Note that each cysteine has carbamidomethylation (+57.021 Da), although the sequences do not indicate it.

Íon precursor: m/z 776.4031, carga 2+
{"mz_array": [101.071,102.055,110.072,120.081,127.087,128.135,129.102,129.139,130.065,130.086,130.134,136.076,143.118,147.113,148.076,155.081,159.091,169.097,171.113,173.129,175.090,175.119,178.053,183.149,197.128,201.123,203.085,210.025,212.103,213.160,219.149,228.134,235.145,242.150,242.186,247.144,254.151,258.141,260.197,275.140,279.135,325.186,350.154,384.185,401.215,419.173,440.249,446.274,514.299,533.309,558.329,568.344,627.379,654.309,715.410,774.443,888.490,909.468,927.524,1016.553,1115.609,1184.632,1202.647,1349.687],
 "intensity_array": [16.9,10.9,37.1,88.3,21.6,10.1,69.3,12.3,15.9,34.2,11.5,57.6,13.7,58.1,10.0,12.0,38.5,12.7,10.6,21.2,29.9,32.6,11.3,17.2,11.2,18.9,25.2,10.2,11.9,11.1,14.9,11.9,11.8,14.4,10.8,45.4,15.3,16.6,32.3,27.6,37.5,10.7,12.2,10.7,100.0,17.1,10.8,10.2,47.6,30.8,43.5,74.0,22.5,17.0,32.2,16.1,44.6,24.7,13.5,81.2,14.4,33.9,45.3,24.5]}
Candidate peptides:
1. AMFSVQNFLLPER: 0.99
Calculated monoisotopic mass: 1550.7915 Da | Backbone bonds with an ion: 10 of 12
Assignments: Q immonium at 101.071, E immonium at 102.055, F immonium at 120.081, a2+ at 175.090, y1+ at 175.119, b2+ at 203.085, b3+ at 350.154, y3-NH3+ at 384.185, y3+ at 401.215, b4-H2O+ at 419.173, y4+ at 514.299, y5+ at 627.379, y6+ at 774.443, y7+ at 888.490, y8+ at 1016.553, y9+ at 1115.609, y10-H2O+ at 1184.632, y10+ at 1202.647

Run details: The protease used was trypsin. The peak lists were processed by MaxQuant, which moves fragments of known charge to their 1+ m/z.